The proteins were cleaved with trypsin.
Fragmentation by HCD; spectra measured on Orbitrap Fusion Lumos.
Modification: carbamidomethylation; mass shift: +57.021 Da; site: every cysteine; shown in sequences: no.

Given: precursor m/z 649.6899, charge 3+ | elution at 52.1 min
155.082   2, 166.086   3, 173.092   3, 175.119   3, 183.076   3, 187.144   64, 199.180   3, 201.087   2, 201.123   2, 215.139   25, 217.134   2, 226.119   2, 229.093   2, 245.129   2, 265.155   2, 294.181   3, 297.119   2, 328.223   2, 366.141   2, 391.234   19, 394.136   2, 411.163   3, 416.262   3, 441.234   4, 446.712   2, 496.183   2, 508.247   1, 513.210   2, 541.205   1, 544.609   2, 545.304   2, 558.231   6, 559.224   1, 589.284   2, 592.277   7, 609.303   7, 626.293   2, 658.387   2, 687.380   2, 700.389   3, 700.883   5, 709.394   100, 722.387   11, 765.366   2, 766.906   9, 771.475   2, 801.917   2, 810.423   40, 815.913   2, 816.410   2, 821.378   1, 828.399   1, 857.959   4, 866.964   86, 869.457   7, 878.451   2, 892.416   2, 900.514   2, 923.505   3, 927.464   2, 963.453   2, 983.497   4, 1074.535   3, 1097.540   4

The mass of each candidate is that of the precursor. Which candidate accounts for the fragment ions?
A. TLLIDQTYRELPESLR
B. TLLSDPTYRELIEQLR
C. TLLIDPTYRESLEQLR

Option B.

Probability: 99%
Annotation: [(175.119, "y1"), (416.262, "y3"), (545.304, "y4"), (658.387, "y5"), (771.475, "y6"), (900.514, "y7"), (709.394, "y11++"), (766.906, "y12++"), (810.423, "y13++"), (866.964, "y14++"), (923.505, "y15++"), (215.139, "b2"), (328.223, "b3"), (700.389, "y11-H2O++"), (700.883, "y11-NH3++"), (801.917, "y13-NH3++"), (857.959, "y14-H2O++"), (187.144, "a2"), (201.123, "LS internal")]